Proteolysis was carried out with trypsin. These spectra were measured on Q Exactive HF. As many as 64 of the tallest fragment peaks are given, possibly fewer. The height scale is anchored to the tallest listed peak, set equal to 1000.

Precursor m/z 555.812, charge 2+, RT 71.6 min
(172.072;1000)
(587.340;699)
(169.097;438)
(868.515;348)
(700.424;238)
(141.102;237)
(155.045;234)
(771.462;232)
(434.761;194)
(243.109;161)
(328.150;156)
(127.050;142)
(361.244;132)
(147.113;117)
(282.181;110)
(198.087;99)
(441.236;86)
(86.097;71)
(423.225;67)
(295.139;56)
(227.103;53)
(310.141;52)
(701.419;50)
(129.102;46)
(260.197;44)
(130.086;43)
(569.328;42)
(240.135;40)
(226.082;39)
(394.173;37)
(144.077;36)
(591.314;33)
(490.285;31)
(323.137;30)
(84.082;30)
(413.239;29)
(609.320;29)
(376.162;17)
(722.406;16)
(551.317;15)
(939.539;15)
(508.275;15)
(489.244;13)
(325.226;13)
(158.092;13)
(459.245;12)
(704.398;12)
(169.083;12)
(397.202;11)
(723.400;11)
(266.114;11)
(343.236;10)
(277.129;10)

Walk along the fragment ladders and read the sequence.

The precursor at m/z 555.812, charge 2+, has a neutral mass of 1109.609 Da.

y series from the C-terminal end, starting value H2O + H+ (19.018):
y1 147.113: +128.095 = K
y2 260.197: +113.084 = L/I
y3 361.244: +101.047 = T
y4 490.285: +129.041 = E
y5 587.340: +97.055 = P
y6 700.424: +113.084 = L/I
y7 771.462: +71.038 = A
y8 868.515: +97.053 = P
From the final y ion to the whole peptide (MH+): 242.10 = a mass that would fit N + Q

Beginning at a proton (1.007), read the b ions from the N-terminus:
b2 172.072: +171.065 = a mass that would fit G + N
b3 243.109: +71.037 = A

Sequence with mass gaps: <gap 171.065>APALPETLK. L stands for leucine or isoleucine, which have the same mass.

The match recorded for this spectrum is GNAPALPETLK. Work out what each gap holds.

The gap of 171.065 is GN, calculated 171.064.
Peptide mass: 1109.608 Da (calculated).

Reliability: 99%
Explained peaks: 147.113: y1, 260.197: y2, 361.244: y3, 490.285: y4, 587.340: y5, 700.424: y6, 771.462: y7, 868.515: y8, 434.761: y8^2, 172.072: b2, 243.109: b3, 129.102: y1-18, 130.086: y1-17, 343.236: y3-18, 569.328: y5-18, 155.045: b2-17, 226.082: b3-17, 323.137: b4-17, 394.173: b5-17, 144.077: a2, 141.102: internal AP-28, 169.097: internal AP, 227.103: internal PE, 240.135: internal APA, 282.181: internal PAL, 310.141: internal PET-18, 328.150: internal PET, 441.236: internal LPET, 508.275: internal PALPE, 84.082: K-17 immonium, 86.097: L/I immonium